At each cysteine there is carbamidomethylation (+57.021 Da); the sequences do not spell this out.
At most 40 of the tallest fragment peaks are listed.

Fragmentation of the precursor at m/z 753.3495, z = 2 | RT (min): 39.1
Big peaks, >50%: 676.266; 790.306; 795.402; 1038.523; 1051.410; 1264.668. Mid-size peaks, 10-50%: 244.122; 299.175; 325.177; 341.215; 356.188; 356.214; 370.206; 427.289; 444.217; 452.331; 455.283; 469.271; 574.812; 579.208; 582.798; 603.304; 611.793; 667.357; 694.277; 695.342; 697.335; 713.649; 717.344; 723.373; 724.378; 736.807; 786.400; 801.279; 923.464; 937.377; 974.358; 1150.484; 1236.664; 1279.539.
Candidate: ILEVNFNPDCER (secure, 99%)
Modified residues: only the fixed ones
Calculated mass: 1504.6980 Da
Bond coverage: 7 of 11
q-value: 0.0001
Precursor neutral mass: 1504.684 Da
Assignments:
  1051.41 y(8)
  676.27 y(5)
  790.31 y(6)
  356.21 b(3)
  937.38 y(7)
  1150.48 y(9)
  455.28 b(4)
  579.21 y(4)
  1279.54 y(10)
  427.29 a(4)

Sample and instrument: The sample: organism: Macaca fascicularis; material: sperm. The peptides result from digestion with trypsin. What were the spectra measured on? timsTOF Pro.